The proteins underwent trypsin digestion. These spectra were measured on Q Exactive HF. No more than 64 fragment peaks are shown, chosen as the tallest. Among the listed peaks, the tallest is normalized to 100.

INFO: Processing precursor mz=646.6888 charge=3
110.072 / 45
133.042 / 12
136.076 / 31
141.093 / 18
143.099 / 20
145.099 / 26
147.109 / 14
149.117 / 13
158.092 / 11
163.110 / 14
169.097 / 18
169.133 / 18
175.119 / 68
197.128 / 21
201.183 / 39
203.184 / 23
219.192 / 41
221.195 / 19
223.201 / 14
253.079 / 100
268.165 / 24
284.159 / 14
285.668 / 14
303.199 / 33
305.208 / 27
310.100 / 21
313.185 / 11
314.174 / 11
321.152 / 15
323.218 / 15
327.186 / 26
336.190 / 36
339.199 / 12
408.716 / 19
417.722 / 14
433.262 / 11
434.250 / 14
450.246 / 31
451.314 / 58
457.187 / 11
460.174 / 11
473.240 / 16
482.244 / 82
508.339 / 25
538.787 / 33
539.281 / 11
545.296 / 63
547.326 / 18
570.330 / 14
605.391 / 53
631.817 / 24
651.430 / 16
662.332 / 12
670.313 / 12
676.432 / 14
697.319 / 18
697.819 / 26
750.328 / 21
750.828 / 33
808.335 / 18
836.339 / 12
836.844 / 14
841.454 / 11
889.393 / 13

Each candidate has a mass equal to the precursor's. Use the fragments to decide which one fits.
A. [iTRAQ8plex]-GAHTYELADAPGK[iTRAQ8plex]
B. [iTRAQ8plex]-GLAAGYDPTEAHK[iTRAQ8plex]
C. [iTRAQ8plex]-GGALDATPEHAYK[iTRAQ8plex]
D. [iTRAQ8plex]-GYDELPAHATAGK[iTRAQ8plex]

Which one? A, [iTRAQ8plex]-GAHTYELADAPGK[iTRAQ8plex].

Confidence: confident
Fragment matches:
* 110.072 = imm H
* 136.076 = imm Y
* 285.668 = b_3(2+)
* 303.199 = y_3(2+)
* 327.186 = b_4-18(2+)
* 336.190 = b_4(2+)
* 408.716 = b_5-18(2+)
* 417.722 = b_5(2+)
* 451.314 = y_1
* 473.240 = b_6-18(2+)
* 482.244 = b_6(2+)
* 508.339 = y_2
* 538.787 = b_7(2+)
* 570.330 = b_3
* 605.391 = y_3
* 631.817 = b_9(2+)
* 676.432 = y_4